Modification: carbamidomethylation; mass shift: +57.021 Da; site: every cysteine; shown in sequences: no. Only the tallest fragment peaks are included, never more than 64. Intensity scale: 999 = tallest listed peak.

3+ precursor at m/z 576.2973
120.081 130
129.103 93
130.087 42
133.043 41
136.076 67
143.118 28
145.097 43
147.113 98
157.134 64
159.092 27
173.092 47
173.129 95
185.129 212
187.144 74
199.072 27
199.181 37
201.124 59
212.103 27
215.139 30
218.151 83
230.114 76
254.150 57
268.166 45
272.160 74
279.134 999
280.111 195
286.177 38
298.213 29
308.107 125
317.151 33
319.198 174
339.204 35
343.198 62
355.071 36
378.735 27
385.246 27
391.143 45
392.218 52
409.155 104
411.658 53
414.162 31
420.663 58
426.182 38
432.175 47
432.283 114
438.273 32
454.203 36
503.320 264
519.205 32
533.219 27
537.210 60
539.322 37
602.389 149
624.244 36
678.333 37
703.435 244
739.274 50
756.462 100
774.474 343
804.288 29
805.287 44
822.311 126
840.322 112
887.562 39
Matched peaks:
120.08: imm F
129.10: y1-H2O
130.09: y1-NH3
133.04: a1
145.10: int. AT-CO
147.11: y1
157.13: int. IA-CO
173.09: int. AT
185.13: int. IA
187.14: int. TI-CO
201.12: y2-NH3
212.10: int. TQ-H2O
215.14: int. TI
218.15: y2
230.11: int. TQ
254.15: int. ATV-H2O
268.17: int. TIA-H2O
272.16: int. ATV
280.11: a2
286.18: int. TIA
308.11: b2
319.20: y3
343.20: int. ATVA
378.74: y8-H2O 2+
385.25: int. IATV
391.14: b3-H2O
409.16: b3
432.18: int. TQSD
432.28: y4
503.32: y5
519.21: b4-H2O
537.21: b4
602.39: y6
624.24: b5
703.44: y7
739.27: b6
756.46: y8-H2O
774.47: y8
822.31: b7-H2O
840.32: b7
887.56: y9
Best match: CFTQSDTIATVALTAK (99%)
Modified residues: only the fixed ones
Backbone bonds with an ion: 14 of 15
Protein: Vitellogenin B (A0A4Y5R7W2)
Residues: 1313-1328
Precursor neutral mass: 1725.870 Da

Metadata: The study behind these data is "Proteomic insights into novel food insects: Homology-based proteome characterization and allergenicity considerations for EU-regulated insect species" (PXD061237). Sample details: material: dried whole insect powder. The digestion used trypsin. Recorded on Q Exactive HF.